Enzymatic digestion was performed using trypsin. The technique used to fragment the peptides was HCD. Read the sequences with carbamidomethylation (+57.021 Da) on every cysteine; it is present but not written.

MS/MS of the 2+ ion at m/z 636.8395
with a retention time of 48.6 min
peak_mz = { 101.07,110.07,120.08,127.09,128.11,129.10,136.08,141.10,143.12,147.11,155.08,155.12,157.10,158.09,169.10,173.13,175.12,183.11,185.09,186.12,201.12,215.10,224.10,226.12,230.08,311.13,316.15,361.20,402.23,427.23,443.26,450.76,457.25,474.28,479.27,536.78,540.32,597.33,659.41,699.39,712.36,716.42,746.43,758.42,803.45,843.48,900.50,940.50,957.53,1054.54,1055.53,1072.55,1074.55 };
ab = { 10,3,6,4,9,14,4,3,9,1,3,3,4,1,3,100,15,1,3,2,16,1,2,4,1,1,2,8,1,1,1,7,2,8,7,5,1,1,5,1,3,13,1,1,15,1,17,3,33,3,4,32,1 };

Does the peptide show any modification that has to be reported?
No modification to report.

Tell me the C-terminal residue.
R (arginine).

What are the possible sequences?
TVDGPSRKAWR
Estimated probability: 0.90

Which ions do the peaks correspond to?
y1 at 175.12 | y2 at 361.20 | y5 at 716.42 | y6 at 803.45 | y6^2 at 402.23 | y7 at 900.50 | y7^2 at 450.76 | y8 at 957.53 | y8^2 at 479.27 | y9 at 1072.55 | y9^2 at 536.78 | b2 at 201.12 | b3 at 316.15 | y1-NH3 at 158.09 | y5-NH3 at 699.39 | y8-NH3 at 940.50 | y9-H2O at 1054.54 | y9-NH3 at 1055.53 | b2-H2O at 183.11 | a2 at 173.13 | GP-CO internal at 127.09 | GP internal at 155.08 | VD internal at 215.10 | PSRKA internal at 540.32

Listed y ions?
y1, y2, y5, y6, y7, y8 and y9.